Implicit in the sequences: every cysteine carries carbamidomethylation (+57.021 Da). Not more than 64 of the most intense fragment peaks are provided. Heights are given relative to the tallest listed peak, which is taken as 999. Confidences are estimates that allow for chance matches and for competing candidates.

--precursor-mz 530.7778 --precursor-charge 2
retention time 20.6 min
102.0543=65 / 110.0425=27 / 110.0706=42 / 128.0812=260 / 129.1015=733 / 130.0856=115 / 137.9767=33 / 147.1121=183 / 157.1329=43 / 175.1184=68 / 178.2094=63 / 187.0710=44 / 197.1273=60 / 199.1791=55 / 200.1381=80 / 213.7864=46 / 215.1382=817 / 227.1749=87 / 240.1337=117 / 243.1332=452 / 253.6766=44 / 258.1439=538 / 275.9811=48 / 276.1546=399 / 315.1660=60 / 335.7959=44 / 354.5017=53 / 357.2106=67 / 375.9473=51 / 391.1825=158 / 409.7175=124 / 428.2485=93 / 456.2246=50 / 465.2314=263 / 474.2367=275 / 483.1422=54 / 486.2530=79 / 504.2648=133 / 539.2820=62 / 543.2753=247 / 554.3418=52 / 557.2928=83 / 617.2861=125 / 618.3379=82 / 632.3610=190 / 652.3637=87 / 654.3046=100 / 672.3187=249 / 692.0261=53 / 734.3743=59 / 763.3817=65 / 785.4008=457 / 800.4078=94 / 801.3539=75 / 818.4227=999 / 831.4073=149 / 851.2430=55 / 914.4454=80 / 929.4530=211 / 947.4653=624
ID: IEGEKIDEK (confident)
Molecular formula: C45H77N11O18
Calculated mass: 1059.5448 Da
Precursor mass error: -3.5 ppm
From protein: Peptidoglycan glycosyltransferase (Fjoh_1455, A5FJX5)
Organism: Flavobacterium johnsoniae
Stretches of unproven order: G3-E4
Peak labels: imm(E) (102.05), y1-H2O (129.10), y1-NH3 (130.09), y1 (147.11), int EG (187.07), a2 (215.14), b2 (243.13), y2-H2O (258.14), y2 (276.15), int GEK (315.17), int KID (357.21), y3 (391.18), y7²⁺ (409.72), int GEKI (428.25), y8-H2O²⁺ (465.23), y8²⁺ (474.24), y4-H2O (486.25), y4 (504.26), b5-H2O (539.28), b5 (557.29), y5 (632.36), b6-H2O (652.36), b7 (785.40), y7-H2O (800.41), y7 (818.42), b8 (914.45), y8-H2O (929.45), y8 (947.47)

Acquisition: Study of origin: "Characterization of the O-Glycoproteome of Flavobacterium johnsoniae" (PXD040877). The sample under study is from Flavobacterium johnsoniae UW101. Sample details: strain: UW101; extract: SDS-PAGE gel bands, trypsin digest. Digestion enzyme: trypsin. The instrument used was Orbitrap Fusion Lumos.